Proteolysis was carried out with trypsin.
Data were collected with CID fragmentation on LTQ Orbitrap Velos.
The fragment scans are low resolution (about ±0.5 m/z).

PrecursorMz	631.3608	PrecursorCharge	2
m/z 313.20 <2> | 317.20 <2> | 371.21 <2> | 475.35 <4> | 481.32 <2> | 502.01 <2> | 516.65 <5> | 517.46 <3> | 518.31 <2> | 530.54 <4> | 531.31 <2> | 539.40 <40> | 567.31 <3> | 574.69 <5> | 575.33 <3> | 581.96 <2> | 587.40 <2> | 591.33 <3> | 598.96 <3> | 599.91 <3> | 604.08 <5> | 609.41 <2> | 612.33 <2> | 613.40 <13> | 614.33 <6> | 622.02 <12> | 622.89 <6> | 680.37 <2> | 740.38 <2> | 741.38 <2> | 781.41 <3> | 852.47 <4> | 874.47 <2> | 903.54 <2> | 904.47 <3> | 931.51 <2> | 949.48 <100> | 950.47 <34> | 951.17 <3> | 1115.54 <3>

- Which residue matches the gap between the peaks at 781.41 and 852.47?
  They sit 71.06 apart, and that matches alanine (A) (residue mass 71.04).

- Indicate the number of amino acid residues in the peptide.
  Number of residues: 11.

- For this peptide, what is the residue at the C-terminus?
  The residue is lysine (K).

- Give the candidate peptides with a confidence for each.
  LAKPATYEQIK - firm

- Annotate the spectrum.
  781.41 is y6 | 852.47 is y7 | 949.48 is y8 | 475.35 is y8^2 | 539.40 is y9^2 | 313.20 is b3 | 481.32 is b5 | 874.47 is b8 | 1115.54 is b10 | 931.51 is y8-18 | 622.02 is prec-18^2 | 950.47 is y8 13C

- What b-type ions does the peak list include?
  b3, b5, b8 and b10.

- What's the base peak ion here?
  m/z 949.48 is assigned as y8, that is, the last 8 residues (PATYEQIK), charge 1+.

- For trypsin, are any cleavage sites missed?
  Missed cleavages: none.

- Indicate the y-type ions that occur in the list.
  y6, y7, y8 and y9.